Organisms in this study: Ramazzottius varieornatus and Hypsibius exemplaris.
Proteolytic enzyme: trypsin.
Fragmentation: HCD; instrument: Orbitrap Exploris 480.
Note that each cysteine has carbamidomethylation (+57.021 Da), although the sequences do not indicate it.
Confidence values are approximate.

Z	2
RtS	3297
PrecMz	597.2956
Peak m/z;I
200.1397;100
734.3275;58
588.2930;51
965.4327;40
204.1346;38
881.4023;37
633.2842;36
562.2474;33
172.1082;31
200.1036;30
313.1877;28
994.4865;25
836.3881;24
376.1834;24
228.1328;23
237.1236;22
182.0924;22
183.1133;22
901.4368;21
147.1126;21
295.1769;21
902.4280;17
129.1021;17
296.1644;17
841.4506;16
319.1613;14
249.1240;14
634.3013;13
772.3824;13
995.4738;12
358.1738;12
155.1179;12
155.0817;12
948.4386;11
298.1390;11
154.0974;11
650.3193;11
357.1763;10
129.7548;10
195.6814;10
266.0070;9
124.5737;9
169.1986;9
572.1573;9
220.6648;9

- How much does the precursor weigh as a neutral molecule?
  Result 1192.577 Da; calc: (m/z − 1.00728) × 2.

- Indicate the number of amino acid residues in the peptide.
  A total of 12 residues.

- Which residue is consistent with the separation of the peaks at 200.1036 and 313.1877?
  Measured gap 113.0841 versus residue mass 113.0841: a match to leucine or isoleucine (L/I).

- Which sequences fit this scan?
  1. QALFTAGEGN(+0.98)GK	0.99

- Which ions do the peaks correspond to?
  129.1021: y1-H2O; 147.1126: y1; 172.1082: a2; 182.0924: b2-H2O; 200.1036: b2; 204.1346: y2; 249.1240: internal-FT; 295.1769: b3-H2O; 296.1644: b3-NH3; 313.1877: b3; 319.1613: y3; 358.1738: y4-H2O; 376.1834: y4; 562.2474: y6; 588.2930: parent-H2O^2; 633.2842: y7; 734.3275: y8; 881.4023: y9; 994.4865: y10

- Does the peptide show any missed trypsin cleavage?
  The peptide contains none.